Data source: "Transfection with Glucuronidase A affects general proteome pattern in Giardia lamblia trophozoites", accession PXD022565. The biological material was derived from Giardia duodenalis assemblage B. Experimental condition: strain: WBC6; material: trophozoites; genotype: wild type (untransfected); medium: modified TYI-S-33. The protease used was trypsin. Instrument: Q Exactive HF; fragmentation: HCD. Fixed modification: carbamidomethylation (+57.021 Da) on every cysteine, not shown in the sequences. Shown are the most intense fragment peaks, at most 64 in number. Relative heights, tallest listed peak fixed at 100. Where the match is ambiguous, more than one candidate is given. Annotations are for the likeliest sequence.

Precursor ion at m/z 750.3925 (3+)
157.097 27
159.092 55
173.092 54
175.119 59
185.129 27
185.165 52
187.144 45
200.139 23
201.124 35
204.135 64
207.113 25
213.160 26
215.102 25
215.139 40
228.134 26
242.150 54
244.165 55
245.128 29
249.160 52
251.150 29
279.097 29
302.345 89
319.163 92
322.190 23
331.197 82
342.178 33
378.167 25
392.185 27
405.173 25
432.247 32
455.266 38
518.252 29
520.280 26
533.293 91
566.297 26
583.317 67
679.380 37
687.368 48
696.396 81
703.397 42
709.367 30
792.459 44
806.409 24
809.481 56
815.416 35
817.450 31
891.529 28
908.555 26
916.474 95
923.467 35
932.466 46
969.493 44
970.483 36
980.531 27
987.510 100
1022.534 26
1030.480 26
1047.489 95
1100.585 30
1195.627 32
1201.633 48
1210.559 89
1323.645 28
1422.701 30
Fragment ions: 244.17 = y2 +PK, 331.20 = y3 +S, 687.37 = y6 +DLQ, 916.47 = y8 +TQ, 987.51 = y9 +A, 1100.59 = y10 +I, 1201.63 = y11 +T, 173.09 = b2 +TA, 806.41 = b8, 157.10 = y3-H2O++, 969.49 = y9-H2O, 970.48 = y9-NH3, 405.17 = b4-H2O
Best candidate: TAYSLVGNIETIATQDLQSPK
P(correct): 99%
Runners-up: n/a
Elemental formula: C98H161N25O35 | Theoretical neutral mass: 2248.1587 Da | Matched intensity: 24% | Bonds covered: 9 of 20 | Neutral mass: 2248.156 Da